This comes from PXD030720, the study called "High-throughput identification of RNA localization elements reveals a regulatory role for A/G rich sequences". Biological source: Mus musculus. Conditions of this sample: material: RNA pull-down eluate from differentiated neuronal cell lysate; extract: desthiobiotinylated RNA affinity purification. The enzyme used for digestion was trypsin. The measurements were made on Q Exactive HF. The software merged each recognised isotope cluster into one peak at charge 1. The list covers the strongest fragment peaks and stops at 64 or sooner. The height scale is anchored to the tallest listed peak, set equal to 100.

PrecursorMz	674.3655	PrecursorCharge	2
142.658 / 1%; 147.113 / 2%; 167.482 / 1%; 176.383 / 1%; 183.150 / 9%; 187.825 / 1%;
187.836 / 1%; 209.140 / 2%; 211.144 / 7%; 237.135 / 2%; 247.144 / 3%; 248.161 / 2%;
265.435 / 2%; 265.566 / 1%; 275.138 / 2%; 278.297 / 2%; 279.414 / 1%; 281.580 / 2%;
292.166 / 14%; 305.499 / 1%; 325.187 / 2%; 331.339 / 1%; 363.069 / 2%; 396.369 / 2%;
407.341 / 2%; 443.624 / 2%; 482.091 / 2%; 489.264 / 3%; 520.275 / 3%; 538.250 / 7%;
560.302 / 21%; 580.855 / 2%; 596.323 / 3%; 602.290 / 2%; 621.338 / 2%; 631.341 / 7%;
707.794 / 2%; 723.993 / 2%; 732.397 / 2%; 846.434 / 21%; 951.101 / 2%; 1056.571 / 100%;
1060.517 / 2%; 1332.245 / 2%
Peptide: YKPLNTAPNTTK, 99%
Modifications: none
Calculated mass: 1346.7194 Da
Explained intensity: 76%
Cleavages seen: 7 of 11
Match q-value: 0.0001
Protein: Serine/threonine-protein phosphatase 1 regulatory subunit 10 (Ppp1r10, Q80W00)
Protein positions: 263-274
Order not shown by the fragments: Y1-K2, P3-L4, P8-T10
Peak assignments:
142.658 / 1% unknown; 147.113 / 2% y1; 167.482 / 1% unknown; 176.383 / 1% unknown; 183.150 / 9% PL-28 internal; 187.825 / 1% unknown;
187.836 / 1% unknown; 209.140 / 2% unknown; 211.144 / 7% PL internal; 237.135 / 2% unknown; 247.144 / 3% unknown; 248.161 / 2% y2;
265.435 / 2% unknown; 265.566 / 1% unknown; 275.138 / 2% b2-17; 278.297 / 2% unknown; 279.414 / 1% unknown; 281.580 / 2% unknown;
292.166 / 14% b2; 305.499 / 1% unknown; 325.187 / 2% PLN internal; 331.339 / 1% unknown; 363.069 / 2% unknown; 396.369 / 2% unknown;
407.341 / 2% unknown; 443.624 / 2% unknown; 482.091 / 2% unknown; 489.264 / 3% unknown; 520.275 / 3% y10-17^2; 538.250 / 7% unknown;
560.302 / 21% y5; 580.855 / 2% unknown; 596.323 / 3% unknown; 602.290 / 2% unknown; 621.338 / 2% unknown; 631.341 / 7% y6;
707.794 / 2% unknown; 723.993 / 2% unknown; 732.397 / 2% y7; 846.434 / 21% y8; 951.101 / 2% unknown; 1056.571 / 100% y10;
1060.517 / 2% unknown; 1332.245 / 2% unknown